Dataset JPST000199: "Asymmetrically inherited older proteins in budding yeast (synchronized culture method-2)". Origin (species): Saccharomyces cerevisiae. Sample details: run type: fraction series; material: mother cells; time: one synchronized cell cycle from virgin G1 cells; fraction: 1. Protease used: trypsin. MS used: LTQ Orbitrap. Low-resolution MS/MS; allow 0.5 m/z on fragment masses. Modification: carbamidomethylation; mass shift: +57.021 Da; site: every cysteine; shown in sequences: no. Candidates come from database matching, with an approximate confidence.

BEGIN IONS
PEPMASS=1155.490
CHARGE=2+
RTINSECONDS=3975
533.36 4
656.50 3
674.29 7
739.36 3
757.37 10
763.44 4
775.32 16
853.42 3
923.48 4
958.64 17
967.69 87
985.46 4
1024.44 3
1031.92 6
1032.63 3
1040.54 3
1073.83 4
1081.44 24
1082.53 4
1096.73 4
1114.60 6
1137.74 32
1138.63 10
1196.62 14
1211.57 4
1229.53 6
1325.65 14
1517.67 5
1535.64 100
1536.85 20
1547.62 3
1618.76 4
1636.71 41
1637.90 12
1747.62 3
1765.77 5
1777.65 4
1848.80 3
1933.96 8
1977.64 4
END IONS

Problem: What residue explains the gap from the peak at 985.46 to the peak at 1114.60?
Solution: Observed 129.14, residue mass 129.04, matched to glutamate (E).

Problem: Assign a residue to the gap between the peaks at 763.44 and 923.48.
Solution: The gap is 160.04, which matches cysteine (C) with carbamidomethylation, residue mass 160.03.

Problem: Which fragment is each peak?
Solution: y5 533.36 | y7 763.44 | y8 923.48 | y9 1024.44 | y10 1081.44 | y11 1196.62 | y12 1325.65 | y14 1535.64 | y15 1636.71 | y16 1765.77 | y18 1933.96 | y18++ 967.69 | y19++ 1031.92 | b6 674.29 | b7 775.32 | b9 985.46 | b10 1114.60 | b11 1229.53 | b14 1547.62 | b16 1777.65 | b17 1848.80 | b18 1977.64 | y14-H2O 1517.67 | y15-H2O 1618.76 | y16-H2O 1747.62 | y18-H2O++ 958.64 | b6-H2O 656.50 | b7-H2O 757.37 | b11-H2O 1211.57 | y10 M+1 1082.53 | y15 M+1 1637.90

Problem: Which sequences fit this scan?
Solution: CSEPAETPIEDGTCTEAEVSK
Certainty: 99%
Next best: -

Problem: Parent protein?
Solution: Uncharacterized protein YFR016C (YFR016C, P43597), residues 918 to 938.

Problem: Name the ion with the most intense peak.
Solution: m/z 1535.64 is assigned as y14, that is, the last 14 residues (PIEDGTCTEAEVSK), charge 1+.

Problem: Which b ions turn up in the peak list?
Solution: b6, b7, b9, b10, b11, b14, b16, b17 and b18.